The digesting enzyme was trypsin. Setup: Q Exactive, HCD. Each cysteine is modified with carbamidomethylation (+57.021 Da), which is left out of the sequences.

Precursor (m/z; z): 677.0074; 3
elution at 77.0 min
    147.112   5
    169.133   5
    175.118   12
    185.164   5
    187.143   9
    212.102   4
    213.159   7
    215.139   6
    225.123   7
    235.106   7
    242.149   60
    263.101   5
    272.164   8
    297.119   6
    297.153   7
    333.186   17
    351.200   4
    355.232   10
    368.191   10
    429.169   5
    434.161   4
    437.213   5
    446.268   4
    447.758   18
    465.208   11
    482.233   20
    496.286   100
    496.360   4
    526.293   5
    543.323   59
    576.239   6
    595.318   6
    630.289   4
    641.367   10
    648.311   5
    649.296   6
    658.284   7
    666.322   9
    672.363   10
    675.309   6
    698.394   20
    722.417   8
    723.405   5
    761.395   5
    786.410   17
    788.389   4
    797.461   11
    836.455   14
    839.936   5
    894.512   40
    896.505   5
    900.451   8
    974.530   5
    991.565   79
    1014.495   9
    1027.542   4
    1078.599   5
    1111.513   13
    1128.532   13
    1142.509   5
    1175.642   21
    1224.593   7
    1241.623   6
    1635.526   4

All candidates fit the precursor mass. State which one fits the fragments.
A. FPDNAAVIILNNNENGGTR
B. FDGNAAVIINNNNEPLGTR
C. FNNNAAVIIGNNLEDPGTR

Answer: B, FDGNAAVIINNNNEPLGTR. The counts of b and y ions that match are 2 for A, 16 for B and 2 for C.

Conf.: 0.99
Peak assignments:
ion	m/z
y1	175.118
a2	235.106
AAV internal	242.149
b2	263.101
y5^2+	272.164
y3	333.186
AAVI internal	355.232
b4	434.161
y4	446.268
y5-NH3	526.293
y5	543.323
b6	576.239
b7-NH3	658.284
y6	672.363
b7	675.309
y7	786.410
b8	788.389
y8	900.451
y9	1014.495
y10-NH3	1111.513
y10	1128.532
y11-NH3	1224.593
y11	1241.623